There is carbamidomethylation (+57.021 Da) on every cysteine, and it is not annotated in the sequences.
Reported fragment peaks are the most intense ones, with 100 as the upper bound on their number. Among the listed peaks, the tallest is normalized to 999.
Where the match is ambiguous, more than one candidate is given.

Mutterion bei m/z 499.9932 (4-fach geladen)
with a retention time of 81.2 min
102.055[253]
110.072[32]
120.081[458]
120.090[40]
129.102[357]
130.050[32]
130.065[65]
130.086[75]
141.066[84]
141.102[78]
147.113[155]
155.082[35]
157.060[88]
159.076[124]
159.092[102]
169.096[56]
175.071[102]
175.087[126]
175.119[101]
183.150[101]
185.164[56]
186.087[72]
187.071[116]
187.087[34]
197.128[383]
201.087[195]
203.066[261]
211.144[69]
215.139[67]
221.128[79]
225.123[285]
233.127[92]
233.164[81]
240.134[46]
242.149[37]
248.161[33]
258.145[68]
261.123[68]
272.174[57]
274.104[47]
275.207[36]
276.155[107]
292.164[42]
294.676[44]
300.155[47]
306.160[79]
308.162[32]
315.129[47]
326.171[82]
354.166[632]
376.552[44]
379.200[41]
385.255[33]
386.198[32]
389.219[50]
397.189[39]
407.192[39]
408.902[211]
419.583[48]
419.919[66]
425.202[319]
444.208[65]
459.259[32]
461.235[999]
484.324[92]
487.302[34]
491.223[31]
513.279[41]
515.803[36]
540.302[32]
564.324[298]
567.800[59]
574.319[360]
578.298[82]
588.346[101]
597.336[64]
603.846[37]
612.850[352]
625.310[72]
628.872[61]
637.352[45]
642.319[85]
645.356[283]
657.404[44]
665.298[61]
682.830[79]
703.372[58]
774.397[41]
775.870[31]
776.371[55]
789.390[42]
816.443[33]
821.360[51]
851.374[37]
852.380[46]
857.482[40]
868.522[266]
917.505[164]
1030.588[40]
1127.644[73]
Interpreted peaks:
- y1+ +K, 147.11
- y2+ +K, 275.21
- y10++, 567.80
- y12++ +DD, 682.83
- y13++ +W, 775.87
- y14++++ +F, 425.20
- b2+ +GE, 187.07
- b3+ +L, 300.16
- y1-H2O+, 129.10
- y1-NH3+, 130.09
- a2+, 159.08
- immonium E, 102.06
- immonium F, 120.08
- immonium W, 159.09
- y13++ iso1, 776.37
Suggested sequence: GELFWDDGESKDTIEKK
Probability correct: 90%
Intensity explained: 20% | Bond coverage: 7 of 16 | Source protein: Sucrase-isomaltase, intestinal (Sis, F8VQM5) | Position in protein: 818-834 | Species: Mus musculus

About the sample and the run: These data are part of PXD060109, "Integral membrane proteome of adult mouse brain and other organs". The sample analysed here came from Mus musculus. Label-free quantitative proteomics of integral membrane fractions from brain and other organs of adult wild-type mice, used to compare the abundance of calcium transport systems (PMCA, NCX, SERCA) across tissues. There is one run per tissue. Recorded for this sample: genotype: wild type; material: intestine; extract: integral membrane fraction (carbonate-extracted); time: adult. Proteins were proteolysed with trypsin.